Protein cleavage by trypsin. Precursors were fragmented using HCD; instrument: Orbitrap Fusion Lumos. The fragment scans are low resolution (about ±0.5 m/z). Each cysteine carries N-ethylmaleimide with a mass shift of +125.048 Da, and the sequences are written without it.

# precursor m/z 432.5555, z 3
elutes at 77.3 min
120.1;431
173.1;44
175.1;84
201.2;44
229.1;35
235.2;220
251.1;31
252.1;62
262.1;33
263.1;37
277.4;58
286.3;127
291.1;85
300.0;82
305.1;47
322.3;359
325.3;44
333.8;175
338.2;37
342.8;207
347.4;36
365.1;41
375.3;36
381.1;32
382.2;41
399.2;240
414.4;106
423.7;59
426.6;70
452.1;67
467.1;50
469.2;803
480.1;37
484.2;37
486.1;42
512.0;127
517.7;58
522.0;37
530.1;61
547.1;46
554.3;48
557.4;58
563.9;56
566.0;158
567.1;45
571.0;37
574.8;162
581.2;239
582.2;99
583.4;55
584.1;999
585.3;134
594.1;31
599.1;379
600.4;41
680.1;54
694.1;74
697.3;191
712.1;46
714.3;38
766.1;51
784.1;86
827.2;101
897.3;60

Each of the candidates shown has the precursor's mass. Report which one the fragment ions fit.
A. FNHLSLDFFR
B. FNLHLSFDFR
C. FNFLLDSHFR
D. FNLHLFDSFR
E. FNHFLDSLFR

Candidate A: FNHLSLDFFR. Matched b and y ions stand at 18 for A, 10 for B, 6 for C, 9 for D and 9 for E.

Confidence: 0.99
Annotation:
immonium F: 120.1
y1: 175.1
y3²⁺: 235.2
b2: 262.1
b5-H2O²⁺: 291.1
b5²⁺: 300.0
y2: 322.3
b3-H2O: 381.1
b3: 399.2
b7²⁺: 414.4
y3-NH3: 452.1
y3: 469.2
b4: 512.0
y8²⁺: 517.7
y9²⁺: 574.8
b5-H2O: 581.2
b5-H2O+i: 582.2
y4: 584.1
b5: 599.1
y5: 697.3
b6: 712.1
y6: 784.1
b7: 827.2
y7: 897.3